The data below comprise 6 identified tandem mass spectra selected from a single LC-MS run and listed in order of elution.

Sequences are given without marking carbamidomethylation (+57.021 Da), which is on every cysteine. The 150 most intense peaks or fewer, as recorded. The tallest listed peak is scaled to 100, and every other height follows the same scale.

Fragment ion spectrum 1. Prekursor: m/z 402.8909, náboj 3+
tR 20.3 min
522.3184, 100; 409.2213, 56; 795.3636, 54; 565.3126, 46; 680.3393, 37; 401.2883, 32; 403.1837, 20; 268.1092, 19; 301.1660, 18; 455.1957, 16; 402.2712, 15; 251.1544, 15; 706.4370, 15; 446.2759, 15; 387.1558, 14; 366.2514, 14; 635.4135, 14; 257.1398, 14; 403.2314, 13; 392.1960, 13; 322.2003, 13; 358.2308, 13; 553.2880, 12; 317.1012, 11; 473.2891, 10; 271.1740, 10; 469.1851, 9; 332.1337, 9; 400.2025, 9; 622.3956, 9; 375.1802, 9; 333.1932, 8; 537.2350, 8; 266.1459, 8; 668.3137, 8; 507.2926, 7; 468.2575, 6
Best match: ILGKDDGVSFR, probability 0.90
Formula: C53H87N15O17 | Error: +8.6 ppm | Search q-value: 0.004
Fragment matches:
392.20 y3-NH3
409.22 y3
565.31 y5
680.34 y6
795.36 y7

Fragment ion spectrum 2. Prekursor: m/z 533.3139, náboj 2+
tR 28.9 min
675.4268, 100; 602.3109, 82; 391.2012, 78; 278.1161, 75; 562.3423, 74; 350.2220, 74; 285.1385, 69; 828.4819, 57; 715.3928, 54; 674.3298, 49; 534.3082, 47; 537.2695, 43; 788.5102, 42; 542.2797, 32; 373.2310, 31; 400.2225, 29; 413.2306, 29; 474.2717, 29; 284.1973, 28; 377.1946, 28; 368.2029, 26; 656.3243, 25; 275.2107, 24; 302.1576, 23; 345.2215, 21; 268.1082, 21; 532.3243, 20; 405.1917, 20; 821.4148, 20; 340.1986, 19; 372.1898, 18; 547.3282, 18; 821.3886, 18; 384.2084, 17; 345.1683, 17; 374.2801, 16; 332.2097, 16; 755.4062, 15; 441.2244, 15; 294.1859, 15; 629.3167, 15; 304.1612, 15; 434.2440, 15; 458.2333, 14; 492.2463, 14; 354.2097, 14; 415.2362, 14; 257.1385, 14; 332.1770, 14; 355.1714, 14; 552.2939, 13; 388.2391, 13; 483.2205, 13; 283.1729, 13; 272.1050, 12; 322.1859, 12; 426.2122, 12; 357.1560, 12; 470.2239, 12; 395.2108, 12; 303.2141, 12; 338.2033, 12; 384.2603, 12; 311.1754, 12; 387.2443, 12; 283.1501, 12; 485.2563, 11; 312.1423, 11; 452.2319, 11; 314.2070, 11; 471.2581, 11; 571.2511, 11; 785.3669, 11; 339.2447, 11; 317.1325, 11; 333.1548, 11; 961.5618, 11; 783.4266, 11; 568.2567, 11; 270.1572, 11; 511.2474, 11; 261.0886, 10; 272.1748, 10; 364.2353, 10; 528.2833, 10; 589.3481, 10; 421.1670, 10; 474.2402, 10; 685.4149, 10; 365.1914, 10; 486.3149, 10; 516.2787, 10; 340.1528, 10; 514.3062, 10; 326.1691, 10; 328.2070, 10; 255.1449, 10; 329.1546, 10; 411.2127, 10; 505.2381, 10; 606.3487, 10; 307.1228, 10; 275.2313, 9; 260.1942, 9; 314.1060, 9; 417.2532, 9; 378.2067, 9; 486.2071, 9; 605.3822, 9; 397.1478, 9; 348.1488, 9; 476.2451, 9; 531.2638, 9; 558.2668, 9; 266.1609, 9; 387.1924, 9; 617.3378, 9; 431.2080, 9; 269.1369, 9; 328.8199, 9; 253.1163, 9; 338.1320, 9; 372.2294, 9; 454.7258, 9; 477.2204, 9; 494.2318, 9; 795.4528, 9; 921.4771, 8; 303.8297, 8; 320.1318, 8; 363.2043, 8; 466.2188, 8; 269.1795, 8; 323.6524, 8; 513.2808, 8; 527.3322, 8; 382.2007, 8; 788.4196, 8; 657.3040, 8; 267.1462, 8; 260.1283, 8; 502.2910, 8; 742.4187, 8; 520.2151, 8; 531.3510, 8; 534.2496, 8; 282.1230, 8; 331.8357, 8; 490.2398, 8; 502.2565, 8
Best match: NYILGMVKK, probability 0.99
Formula: C49H84N12O12S | Error: +7.5 ppm | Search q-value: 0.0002 | From protein: T-complex protein 1 subunit delta (LOC123410971, F2DQB8) | Protein's organism: Hordeum vulgare
Fragment matches:
261.09 b2-NH3
275.21 y2
278.12 b2
284.20 int(ILG)
302.16 int(LGM)
363.20 a3
374.28 y3
391.20 b3
562.34 y5
675.43 y6
788.51 y7

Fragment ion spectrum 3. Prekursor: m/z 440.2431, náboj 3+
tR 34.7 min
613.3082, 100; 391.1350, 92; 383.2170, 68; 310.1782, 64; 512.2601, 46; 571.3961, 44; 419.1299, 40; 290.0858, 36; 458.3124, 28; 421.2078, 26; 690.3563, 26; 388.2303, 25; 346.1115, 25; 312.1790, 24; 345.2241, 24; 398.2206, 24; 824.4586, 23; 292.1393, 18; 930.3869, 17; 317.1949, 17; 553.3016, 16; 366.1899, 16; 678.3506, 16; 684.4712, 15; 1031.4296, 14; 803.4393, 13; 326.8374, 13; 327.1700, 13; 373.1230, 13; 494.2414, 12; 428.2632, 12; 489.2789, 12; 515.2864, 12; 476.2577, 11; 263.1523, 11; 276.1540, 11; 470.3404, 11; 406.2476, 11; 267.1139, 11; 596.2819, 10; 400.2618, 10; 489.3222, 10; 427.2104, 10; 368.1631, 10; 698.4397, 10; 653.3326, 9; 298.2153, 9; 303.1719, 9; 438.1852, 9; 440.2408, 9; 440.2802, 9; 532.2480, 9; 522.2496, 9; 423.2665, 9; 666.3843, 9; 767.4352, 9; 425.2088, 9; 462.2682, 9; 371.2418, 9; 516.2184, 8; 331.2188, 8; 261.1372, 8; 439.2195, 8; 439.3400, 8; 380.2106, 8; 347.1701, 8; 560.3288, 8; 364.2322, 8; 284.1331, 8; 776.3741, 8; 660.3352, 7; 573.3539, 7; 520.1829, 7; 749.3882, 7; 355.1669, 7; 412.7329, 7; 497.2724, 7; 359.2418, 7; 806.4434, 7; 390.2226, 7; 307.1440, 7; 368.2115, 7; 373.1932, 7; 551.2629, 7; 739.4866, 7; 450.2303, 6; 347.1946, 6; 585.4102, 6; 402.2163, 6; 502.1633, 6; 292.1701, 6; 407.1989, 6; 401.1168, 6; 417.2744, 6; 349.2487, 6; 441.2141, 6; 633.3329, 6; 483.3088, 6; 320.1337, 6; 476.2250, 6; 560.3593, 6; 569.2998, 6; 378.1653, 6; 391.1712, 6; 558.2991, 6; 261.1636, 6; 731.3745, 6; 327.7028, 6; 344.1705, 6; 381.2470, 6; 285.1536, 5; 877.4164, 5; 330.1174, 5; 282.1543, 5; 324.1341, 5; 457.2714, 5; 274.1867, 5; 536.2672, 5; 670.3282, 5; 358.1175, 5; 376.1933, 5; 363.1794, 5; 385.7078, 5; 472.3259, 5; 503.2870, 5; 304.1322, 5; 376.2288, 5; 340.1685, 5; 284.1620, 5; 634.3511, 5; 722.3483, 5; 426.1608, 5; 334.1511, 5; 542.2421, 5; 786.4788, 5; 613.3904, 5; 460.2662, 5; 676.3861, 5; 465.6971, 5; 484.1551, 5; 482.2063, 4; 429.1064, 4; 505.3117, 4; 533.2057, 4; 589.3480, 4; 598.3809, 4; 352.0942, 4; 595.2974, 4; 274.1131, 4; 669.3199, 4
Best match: LFAYGTLKDYK, probability 0.90
Formula: C64H95N13O17 | Error: +8.0 ppm | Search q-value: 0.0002 | From protein: PCI domain-containing protein (LOC123426003, A0A8I6XFW5) | Protein's organism: Hordeum vulgare
Fragment matches:
261.16 b2
292.17 y2-H2O
310.18 y2
407.20 y3-H2O
412.73 y7(2+)
425.21 y3
440.24 p(3+)
553.30 y4
653.33 b6
666.38 y5
767.44 y6
806.44 y7-H2O
824.46 y7

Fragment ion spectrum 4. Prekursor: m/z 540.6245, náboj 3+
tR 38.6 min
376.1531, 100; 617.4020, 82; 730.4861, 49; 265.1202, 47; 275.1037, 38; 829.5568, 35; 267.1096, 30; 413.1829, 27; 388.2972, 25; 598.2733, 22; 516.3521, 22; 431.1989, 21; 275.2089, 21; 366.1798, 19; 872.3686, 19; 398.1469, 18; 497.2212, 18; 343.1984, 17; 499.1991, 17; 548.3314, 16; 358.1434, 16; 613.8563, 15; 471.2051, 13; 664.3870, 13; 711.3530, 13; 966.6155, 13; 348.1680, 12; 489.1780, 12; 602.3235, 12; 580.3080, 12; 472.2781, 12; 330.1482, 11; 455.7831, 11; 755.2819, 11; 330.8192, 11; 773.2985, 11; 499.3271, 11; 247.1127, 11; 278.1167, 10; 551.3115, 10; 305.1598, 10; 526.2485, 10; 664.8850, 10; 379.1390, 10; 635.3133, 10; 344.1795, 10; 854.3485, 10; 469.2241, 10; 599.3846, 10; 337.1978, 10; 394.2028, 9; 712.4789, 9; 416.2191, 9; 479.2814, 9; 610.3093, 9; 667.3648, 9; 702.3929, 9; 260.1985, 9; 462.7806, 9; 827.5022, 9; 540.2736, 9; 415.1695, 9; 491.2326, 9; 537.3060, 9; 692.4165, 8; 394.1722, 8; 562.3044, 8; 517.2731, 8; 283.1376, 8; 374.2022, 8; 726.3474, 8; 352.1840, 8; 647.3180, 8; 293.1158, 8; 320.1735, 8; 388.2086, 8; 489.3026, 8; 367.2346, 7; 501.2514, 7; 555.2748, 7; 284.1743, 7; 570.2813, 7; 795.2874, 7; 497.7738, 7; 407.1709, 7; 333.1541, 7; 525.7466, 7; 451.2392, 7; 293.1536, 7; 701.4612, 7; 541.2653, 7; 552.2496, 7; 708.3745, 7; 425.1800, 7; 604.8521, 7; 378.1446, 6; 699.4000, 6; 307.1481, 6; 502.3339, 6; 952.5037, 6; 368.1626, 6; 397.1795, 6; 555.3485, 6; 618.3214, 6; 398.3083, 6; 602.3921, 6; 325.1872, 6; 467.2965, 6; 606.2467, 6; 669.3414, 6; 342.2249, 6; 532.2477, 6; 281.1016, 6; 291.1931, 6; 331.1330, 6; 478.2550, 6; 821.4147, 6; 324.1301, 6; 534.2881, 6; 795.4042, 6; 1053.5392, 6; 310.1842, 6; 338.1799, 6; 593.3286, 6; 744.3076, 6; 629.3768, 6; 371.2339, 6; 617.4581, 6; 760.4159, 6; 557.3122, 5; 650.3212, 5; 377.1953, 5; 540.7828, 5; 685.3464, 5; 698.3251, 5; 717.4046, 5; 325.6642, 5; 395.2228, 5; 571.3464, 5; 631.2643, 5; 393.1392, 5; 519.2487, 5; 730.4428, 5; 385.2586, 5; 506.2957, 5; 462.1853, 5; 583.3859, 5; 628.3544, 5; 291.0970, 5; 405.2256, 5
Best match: EYTMEHVLTQLKK, probability 0.99
Formula: C72H118N18O22S | Error: +7.9 ppm | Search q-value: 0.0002 | From protein: UBC core domain-containing protein (LOC123395492, A0A8I6XRH2) | Protein's organism: Hordeum vulgare
Fragment matches:
265.12 a2
267.11 int(EH)
275.10 b2-H2O
275.21 y2
293.12 b2
325.19 int(LTQ-H2O)
343.20 int(LTQ)
348.17 int(EHV-H2O)
366.18 int(EHV)
376.15 b3-H2O
388.30 y3
497.22 int(MEHV)
499.20 int(TMEH)
499.33 y4-NH3
516.35 y4
548.33 y9(2+)
599.38 y5-H2O
604.85 y10-H2O(2+)
613.86 y10(2+)
617.40 y5
664.39 y11(2+)
664.89 y11(2+) isotope
712.48 y6-H2O
730.49 y6
773.30 b6-H2O
829.56 y7
872.37 b7-H2O
966.62 y8

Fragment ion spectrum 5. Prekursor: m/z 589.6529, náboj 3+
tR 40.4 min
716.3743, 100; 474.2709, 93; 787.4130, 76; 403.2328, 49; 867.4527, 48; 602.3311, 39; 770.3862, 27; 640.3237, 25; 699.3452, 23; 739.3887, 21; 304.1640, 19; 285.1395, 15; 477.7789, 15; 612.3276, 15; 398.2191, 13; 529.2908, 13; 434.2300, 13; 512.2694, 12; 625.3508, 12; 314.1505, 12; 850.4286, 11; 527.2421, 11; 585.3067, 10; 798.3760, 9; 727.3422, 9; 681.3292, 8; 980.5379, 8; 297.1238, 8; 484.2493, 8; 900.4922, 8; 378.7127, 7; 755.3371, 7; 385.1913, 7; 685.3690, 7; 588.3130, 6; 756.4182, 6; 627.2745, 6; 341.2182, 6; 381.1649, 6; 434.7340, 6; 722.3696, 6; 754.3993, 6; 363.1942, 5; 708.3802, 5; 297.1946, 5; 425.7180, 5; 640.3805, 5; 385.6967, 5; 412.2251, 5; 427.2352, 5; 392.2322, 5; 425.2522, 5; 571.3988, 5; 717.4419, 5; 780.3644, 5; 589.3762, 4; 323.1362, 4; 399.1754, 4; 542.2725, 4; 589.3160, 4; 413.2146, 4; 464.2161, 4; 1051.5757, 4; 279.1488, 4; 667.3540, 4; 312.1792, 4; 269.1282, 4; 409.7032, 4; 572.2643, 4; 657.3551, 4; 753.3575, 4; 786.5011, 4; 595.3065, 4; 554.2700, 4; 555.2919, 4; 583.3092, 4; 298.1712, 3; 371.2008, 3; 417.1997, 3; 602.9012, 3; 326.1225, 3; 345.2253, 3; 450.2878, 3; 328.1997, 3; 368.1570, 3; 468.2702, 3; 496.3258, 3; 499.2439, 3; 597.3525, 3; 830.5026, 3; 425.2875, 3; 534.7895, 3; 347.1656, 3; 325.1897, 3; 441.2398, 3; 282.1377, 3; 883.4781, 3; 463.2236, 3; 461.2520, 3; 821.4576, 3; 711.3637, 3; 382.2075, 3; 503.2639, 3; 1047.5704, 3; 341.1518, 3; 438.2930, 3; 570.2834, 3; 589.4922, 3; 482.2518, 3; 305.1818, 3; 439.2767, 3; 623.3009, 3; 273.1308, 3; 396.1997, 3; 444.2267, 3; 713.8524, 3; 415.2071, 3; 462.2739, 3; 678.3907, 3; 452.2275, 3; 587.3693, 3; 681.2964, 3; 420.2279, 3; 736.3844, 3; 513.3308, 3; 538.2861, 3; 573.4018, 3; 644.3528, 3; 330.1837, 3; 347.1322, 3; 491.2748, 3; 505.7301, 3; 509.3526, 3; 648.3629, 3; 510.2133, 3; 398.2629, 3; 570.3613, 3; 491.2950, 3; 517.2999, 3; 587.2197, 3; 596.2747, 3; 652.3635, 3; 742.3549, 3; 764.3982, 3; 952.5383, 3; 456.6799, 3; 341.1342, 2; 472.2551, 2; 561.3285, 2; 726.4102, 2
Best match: NIIHFNQLANQAVER, probability 0.99
Formula: C77H123N25O23 | Error: +8.2 ppm | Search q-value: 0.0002 | From protein: V-type proton ATPase catalytic subunit A (Q40002) | Protein's organism: Hordeum vulgare
Fragment matches:
304.16 y2
314.15 int(ANQ)
341.22 b3
398.22 int(IHF)
403.23 y3
413.21 int(NQAV)
425.72 b7-NH3(2+)
427.24 int(NQLA)
434.23 b7(2+)
434.73 b7(2+) isotope
461.25 b4-NH3
474.27 y4
503.26 int(FNQL)
527.24 int(HFNQ)
583.31 b10(2+)
585.31 y5-NH3
597.35 a5
602.33 y5
625.35 b5
699.35 y6-NH3
716.37 y6
722.37 b6-NH3
739.39 b6
770.39 y7-NH3
787.41 y7
850.43 b7-NH3
867.45 b7
900.49 y8
952.54 a8
980.54 b8
1051.58 b9

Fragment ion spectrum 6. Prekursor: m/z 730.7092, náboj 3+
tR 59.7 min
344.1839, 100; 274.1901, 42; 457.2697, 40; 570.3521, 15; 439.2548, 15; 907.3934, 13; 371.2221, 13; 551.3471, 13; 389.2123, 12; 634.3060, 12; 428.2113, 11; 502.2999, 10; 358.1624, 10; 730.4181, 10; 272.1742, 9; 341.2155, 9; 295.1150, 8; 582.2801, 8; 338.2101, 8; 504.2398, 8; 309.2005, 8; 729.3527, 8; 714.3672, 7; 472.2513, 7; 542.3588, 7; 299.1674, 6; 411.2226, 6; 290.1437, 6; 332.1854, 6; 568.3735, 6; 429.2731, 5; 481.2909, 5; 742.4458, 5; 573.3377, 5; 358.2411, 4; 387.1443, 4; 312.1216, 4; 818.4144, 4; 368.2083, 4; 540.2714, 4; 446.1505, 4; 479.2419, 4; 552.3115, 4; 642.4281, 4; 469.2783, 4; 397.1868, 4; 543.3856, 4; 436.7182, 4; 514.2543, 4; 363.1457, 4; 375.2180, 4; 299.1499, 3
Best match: TLEILEDLVEKGSENMDVR, probability 0.90
Formula: C92H156N24O35S | Error: +7.8 ppm | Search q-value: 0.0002
Fragment matches:
274.19 y2
344.18 b3
358.16 int(LED)
389.21 y3
429.27 a4
439.25 b4-H2O
457.27 b4
542.36 a5
570.35 b5
634.31 y5
907.39 y8

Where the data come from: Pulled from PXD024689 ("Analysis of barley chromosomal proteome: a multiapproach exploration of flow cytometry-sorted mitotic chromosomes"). organism=Hordeum vulgare. The study characterises the proteome of barley mitotic metaphase chromosomes purified by flow cytometric sorting, testing several nuclease-assisted protein extraction and peptide fractionation protocols. Enrichment of chromosomal proteins was assessed against the original root-tip homogenate and the chromosome-depleted fraction. Sample conditions: strain: Morex. The sample was digested using trypsin. Which instrument? maXis.